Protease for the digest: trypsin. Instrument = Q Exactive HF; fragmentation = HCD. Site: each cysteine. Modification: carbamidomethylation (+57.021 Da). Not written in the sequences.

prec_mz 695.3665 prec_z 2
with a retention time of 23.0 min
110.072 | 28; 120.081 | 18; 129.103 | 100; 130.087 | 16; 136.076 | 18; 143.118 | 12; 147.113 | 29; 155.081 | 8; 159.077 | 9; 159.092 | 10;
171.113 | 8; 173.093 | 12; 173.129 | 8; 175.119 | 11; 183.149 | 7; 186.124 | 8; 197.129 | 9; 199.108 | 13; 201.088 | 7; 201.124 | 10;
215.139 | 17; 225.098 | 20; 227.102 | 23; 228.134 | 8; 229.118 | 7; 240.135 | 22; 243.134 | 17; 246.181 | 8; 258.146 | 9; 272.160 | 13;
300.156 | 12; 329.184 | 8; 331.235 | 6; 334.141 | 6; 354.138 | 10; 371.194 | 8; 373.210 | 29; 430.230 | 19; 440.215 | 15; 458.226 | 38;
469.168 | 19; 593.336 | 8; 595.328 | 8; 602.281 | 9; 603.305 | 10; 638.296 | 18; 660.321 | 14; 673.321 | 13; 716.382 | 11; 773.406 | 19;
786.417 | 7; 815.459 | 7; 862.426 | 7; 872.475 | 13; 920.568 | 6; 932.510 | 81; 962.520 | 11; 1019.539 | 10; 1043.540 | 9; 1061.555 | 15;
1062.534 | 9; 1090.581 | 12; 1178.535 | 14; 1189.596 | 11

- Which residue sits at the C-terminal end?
  The residue is lysine (K).

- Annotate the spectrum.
  147.113 [y1 +K]; 331.235 [y3 +AI]; 593.336 [y5 +FD]; 932.510 [y8 +PEI]; 1061.555 [y9 +E]; 595.328 [y10²⁺ +K]; 201.088 [b2 +AE]; 329.184 [b3 +K]; 458.226 [b4 +E]; 129.103 [y1-H2O]; 130.087 [y1-NH3]; 1043.540 [y9-H2O]; 440.215 [b4-H2O]; 173.093 [a2]; 430.230 [a4]; 300.156 [int DAI]; 334.141 [int FDA]; 602.281 [int PEIFD]; 673.321 [int PEIFDA]; 120.081 [imm F]

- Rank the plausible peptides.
  1. AEKEPEIFDAIK	99%

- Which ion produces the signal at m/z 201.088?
  That peak, m/z 201.088, is b2: the first 2 residues (AE), charge 1+.

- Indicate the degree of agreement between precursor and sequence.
  A theoretical m/z of 695.3666 puts the error at -0.2 ppm.